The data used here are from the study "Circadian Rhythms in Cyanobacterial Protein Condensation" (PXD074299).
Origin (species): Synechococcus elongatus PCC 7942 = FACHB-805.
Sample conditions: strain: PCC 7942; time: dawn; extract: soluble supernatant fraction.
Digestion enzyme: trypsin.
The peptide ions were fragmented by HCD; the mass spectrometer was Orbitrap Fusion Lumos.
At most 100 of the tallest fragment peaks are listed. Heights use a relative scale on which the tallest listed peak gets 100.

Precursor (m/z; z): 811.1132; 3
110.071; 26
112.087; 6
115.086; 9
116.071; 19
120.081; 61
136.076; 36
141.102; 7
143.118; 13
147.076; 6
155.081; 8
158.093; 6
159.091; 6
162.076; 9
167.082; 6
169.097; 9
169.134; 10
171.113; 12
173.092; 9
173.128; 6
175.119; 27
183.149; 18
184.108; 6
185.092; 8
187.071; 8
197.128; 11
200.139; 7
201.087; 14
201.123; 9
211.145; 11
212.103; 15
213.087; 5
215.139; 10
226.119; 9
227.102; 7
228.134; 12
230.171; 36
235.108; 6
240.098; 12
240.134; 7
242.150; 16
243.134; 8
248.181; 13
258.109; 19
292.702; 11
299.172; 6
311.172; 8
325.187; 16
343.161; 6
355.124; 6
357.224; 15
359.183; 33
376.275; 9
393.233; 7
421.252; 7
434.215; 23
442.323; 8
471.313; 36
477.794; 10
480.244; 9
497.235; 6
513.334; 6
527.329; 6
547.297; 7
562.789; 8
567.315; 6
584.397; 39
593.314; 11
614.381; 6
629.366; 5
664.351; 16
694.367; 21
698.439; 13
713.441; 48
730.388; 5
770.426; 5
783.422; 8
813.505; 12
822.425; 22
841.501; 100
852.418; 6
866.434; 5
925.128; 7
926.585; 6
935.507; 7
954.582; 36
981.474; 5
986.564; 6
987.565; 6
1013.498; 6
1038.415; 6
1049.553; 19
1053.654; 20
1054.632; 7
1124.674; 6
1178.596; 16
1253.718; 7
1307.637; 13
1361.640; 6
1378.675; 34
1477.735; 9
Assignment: [TMT6plex]-QLIEQIVAEENLQFLGW[Oxidation]R (likely)
Precursor neutral mass: 2430.318 Da
Ions assigned:
y1 175.119
y3 434.215
y4 547.297
y5 694.367
y6 822.425
y7 935.507
y8 1049.553
y9 1178.596
y10 1307.637
y11 1378.675
y12 1477.735
b2 471.313
b3 584.397
b4 713.441
b5 841.501
b6 954.582
b7 1053.654
y1-NH3 158.093
y2-H2O 359.183
y11-NH3 1361.640
a5 813.505
a6 926.585
internal-VA-CO 143.118
internal-VA 171.113
internal-AE-CO 173.092
internal-NL-CO 200.139
internal-AE 201.087
internal-IE-CO 215.139
internal-NL 228.134
internal-EQ-H2O 240.098
internal-QI 242.150
internal-IE 243.134
internal-EQ 258.109
immonium R-NH3 112.087
immonium F 120.081
immonium W 159.091
whole tag 230.171